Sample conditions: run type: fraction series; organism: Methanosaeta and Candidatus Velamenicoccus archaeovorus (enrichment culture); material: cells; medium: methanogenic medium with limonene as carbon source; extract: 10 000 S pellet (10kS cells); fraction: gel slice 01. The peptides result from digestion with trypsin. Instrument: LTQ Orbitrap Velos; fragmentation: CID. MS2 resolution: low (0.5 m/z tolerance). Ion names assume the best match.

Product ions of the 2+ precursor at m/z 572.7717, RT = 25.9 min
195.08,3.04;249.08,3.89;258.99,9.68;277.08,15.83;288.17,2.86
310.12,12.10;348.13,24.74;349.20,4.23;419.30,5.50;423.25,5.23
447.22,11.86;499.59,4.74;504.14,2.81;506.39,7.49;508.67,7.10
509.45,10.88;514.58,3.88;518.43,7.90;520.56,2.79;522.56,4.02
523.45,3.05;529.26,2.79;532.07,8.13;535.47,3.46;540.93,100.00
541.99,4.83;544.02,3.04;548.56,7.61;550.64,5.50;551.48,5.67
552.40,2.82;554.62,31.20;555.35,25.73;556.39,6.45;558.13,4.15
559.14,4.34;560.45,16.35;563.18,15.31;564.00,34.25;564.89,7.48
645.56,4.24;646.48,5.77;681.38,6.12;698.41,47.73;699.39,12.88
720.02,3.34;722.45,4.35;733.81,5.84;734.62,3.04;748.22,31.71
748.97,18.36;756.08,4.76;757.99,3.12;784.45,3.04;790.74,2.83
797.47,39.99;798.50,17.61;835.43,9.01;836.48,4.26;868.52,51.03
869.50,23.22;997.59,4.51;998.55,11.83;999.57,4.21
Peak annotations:
m/z 310.12: y2 +YK
m/z 423.25: y3 +L
m/z 698.41: y5 +QM[+15.9949]
m/z 797.47: y6 +V
m/z 868.52: y7 +A
m/z 997.59: y8 +E
m/z 277.08: b2 +M[+15.9949]E
m/z 348.13: b3 +A
m/z 447.22: b4 +V
m/z 722.45: b6 +QM[+15.9949]
m/z 835.43: b7 +L
m/z 998.55: b8 +Y
m/z 681.38: y5-NH3
m/z 258.99: b2-H2O
m/z 249.08: a2
m/z 564.00: precursor-H2O^2+
m/z 699.39: y5 iso1
m/z 798.50: y6 iso1
m/z 836.48: b7 iso1
m/z 869.50: y7 iso1
m/z 999.57: b8 iso1
Sequences that fit:
* M[+15.9949]EAVQM[+15.9949]LYK: 99%
Calculated monoisotopic mass: 1143.5304 Da | Bond coverage: 7 of 8 | Neutral mass: 1143.529 Da | Stretches of unproven order: Q5-M6